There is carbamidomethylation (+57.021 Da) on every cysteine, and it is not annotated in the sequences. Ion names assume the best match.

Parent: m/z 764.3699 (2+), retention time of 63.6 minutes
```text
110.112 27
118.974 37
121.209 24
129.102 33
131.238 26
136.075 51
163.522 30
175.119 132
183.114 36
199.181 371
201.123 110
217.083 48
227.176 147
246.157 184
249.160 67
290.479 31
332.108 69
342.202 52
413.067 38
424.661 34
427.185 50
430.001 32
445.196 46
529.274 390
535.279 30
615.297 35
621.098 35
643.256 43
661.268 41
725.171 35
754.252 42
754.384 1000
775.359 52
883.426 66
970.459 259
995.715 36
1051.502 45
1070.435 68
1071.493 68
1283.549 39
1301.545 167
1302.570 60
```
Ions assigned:
175.12,y1
246.16,y2
529.27,y5
754.38,y7
883.43,y8
970.46,y9
227.18,b2
342.20,b3
1283.55,y12-H2O
199.18,a2
217.08,internal-N[+0.9840]T
332.11,internal-DN[+0.9840]T
445.20,internal-LDN[+0.9840]T
Proposed peptide: ILDN[+0.9840]TSEPQPGEAR (near certain, 99%)
Modified residues: deamidation on N4; Theoretical neutral mass: 1526.7213 Da; Share of listed intensity explained: 67%; Bonds covered: 8 of 13; Protein match: Carnitine O-palmitoyltransferase 1, liver isoform (CPT1A, P50416); Residues: 366-379; Observed mass: 1526.725 Da

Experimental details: In terms of species, the sample is from Homo sapiens. Experimental condition: method: Q Exactive, LC-MS/MS. Protease for the digest: trypsin. Acquired with HCD fragmentation.